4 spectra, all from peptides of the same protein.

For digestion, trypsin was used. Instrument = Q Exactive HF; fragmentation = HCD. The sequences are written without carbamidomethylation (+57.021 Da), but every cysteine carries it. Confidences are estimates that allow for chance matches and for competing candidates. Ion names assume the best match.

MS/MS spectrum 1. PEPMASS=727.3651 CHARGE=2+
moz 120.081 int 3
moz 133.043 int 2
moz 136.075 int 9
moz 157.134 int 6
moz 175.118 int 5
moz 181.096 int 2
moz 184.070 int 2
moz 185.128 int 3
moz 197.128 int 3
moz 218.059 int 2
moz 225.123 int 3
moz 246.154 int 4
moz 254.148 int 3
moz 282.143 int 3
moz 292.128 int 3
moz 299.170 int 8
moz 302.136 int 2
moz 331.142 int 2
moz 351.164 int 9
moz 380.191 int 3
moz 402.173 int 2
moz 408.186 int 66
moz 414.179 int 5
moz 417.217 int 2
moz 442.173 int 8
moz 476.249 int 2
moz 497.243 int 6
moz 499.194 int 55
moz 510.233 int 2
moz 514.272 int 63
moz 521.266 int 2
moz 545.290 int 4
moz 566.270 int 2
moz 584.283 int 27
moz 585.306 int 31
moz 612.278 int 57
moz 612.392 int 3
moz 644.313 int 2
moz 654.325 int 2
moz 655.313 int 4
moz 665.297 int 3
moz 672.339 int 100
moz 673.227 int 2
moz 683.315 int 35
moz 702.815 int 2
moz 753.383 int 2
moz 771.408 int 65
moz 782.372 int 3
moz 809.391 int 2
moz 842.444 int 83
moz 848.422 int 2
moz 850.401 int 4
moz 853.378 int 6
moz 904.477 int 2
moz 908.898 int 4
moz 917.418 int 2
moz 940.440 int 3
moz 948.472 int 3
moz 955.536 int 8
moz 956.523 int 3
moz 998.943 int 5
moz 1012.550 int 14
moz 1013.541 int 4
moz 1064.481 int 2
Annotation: 175.118: y1; 246.154: y2; 417.217: y4; 514.272: y5; 585.306: y6; 672.339: y7; 771.408: y8; 842.444: y9; 955.536: y10; 1012.550: y11; 225.123: b2; 282.143: b3; 442.173: b4; 499.194: b5; 612.278: b6; 683.315: b7; 497.243: y5-17; 654.325: y7-18; 655.313: y7-17; 197.128: a2; 254.148: a3; 414.179: a4; 584.283: a6; 157.134: LA-28 internal; 185.128: LA internal; 218.059: GC internal; 331.142: LGC internal; 133.043: imm(C(cam))
Shortlist:
- [-17.0265]-QLGCGLAVSAPGNAR - very high, 99%

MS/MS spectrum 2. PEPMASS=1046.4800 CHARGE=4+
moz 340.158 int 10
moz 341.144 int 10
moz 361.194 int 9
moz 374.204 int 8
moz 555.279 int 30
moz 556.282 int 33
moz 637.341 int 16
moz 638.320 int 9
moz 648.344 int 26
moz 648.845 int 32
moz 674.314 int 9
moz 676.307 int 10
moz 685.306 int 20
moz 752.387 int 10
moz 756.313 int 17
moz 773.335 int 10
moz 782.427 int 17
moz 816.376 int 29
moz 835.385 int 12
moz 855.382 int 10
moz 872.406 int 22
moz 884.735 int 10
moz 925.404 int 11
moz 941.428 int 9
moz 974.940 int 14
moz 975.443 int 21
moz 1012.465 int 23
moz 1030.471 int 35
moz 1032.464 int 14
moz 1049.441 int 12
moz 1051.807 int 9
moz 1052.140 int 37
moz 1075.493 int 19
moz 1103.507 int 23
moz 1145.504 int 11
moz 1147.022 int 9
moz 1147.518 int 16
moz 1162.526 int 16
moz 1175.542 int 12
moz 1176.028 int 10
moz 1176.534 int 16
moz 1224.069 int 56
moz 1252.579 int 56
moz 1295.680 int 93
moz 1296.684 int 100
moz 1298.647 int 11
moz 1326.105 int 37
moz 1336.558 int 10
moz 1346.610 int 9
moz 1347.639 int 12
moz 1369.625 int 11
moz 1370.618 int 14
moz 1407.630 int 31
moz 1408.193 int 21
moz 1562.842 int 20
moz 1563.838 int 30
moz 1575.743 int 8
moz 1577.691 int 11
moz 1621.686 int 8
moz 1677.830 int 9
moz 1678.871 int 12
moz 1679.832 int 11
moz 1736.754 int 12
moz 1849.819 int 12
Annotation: 361.194: y2; 637.341: y4; 340.158: y7^3; 1075.493: y8; 1176.534: y9; 1336.558: y10; 1407.630: y11; 1621.686: y13; 1849.819: y15; 925.404: y15^2; 974.940: y16^2; 1103.507: y19^2; 1147.022: y20^2; 1175.542: y21^2; 1224.069: y22^2; 816.376: y22^3; 1252.579: y23^2; 835.385: y23^3; 1326.105: y24^2; 1051.807: y29^3; 773.335: b7; 872.406: b8; 1030.471: b10; 1369.625: b14; 1736.754: b17; 756.313: b7-17; 855.382: b8-17; 941.428: b9-18; 1012.465: b10-18; 975.443: y16^2+i; 1147.518: y20^2+i; 1370.618: b14+i
Shortlist:
- QLGCGWAVSAPGNAYFGPGSGSIVLDDVACTGHEDYLWR - very high, 98%

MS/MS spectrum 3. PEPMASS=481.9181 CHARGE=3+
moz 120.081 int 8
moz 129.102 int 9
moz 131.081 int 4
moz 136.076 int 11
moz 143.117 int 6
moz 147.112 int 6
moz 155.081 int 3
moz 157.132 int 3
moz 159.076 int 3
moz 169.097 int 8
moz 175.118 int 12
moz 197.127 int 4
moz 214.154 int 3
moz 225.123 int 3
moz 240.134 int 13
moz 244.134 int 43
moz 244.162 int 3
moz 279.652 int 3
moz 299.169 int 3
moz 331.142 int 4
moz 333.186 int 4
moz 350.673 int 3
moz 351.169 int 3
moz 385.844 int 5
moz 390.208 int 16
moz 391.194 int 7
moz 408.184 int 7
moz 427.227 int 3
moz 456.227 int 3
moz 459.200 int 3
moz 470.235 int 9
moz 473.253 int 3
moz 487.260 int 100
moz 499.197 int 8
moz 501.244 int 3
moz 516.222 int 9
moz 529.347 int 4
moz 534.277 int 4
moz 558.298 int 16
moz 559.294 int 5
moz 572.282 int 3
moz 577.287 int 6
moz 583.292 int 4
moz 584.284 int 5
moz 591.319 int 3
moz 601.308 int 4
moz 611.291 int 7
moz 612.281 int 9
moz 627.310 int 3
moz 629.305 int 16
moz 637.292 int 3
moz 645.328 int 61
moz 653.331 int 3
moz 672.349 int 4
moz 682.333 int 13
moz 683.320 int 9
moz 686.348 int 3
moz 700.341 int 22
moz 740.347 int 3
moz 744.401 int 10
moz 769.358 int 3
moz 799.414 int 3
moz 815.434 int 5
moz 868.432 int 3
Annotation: 175.118: y1; 333.186: y3; 390.208: y4; 487.260: y5; 244.134: y5^2; 558.298: y6; 279.652: y6^2; 645.328: y7; 744.401: y8; 815.434: y9; 299.169: b3; 459.200: b4; 516.222: b5; 629.305: b6; 700.341: b7; 799.414: b8; 470.235: y5-17; 225.123: b2-17; 499.197: b5-17; 611.291: b6-18; 612.281: b6-17; 682.333: b7-18; 683.320: b7-17; 868.432: b9-18; 214.154: a2; 601.308: a6; 672.349: a7; 131.081: SA-28 internal; 155.081: PG internal; 159.076: SA internal; 169.097: AP internal; 331.142: LGC internal
Shortlist:
- QLGCGLAVSAPGSAR - very high, 99%

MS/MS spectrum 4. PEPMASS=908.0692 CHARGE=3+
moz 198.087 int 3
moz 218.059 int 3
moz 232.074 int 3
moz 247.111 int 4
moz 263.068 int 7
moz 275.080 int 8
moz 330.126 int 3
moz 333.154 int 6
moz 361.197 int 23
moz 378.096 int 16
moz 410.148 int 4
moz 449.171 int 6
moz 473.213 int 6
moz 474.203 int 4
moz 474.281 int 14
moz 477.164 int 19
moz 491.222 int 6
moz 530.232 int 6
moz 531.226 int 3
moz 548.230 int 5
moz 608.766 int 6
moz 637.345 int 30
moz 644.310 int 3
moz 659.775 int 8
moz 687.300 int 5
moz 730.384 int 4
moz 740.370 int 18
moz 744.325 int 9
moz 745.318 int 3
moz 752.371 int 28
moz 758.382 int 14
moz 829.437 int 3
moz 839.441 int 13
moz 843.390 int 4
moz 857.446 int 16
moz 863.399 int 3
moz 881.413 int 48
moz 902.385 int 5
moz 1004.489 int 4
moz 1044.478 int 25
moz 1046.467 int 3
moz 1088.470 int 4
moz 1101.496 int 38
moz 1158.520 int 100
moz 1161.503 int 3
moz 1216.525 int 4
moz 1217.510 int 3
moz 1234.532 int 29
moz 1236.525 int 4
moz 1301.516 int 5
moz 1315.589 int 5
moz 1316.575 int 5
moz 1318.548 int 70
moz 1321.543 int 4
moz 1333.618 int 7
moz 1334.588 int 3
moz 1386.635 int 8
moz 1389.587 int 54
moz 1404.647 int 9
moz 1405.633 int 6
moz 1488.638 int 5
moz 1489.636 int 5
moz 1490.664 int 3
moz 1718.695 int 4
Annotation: 361.197: y2; 474.281: y3; 637.345: y4; 752.371: y5; 881.413: y6; 1044.478: y7; 1101.496: y8; 1158.520: y9; 1318.548: y10; 659.775: y10^2; 1389.587: y11; 1488.638: y12; 1718.695: y14; 333.154: b3; 491.222: b5; 758.382: b8; 857.446: b9; 1004.489: b10; 1234.532: b12; 1333.618: b13; 1404.647: b14; 863.399: y6-18; 1301.516: y10-17; 473.213: b5-18; 474.203: b5-17; 530.232: b6-18; 740.370: b8-18; 839.441: b9-18; 1216.525: b12-18; 1217.510: b12-17; 1315.589: b13-18; 1316.575: b13-17; 1386.635: b14-18; 730.384: a8; 902.385: prec-17^3; 218.059: CG internal; 232.074: AC internal; 247.111: VM[+15.9949] internal; 263.068: M[+15.9949]D internal; 275.080: CGG internal; 330.126: DDV internal; 378.096: M[+15.9949]DD internal; 477.164: VM[+15.9949]DD internal; 687.300: PIVM[+15.9949]DD internal; 1489.636: y12+i
Shortlist:
- FGQGTGPIVM[+15.9949]DDVACGGYEDYLWR - very high, 99%

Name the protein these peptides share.
Scavenger receptor cysteine-rich domain-containing protein DMBT1 (Dmbt1, Q60997, Mus musculus).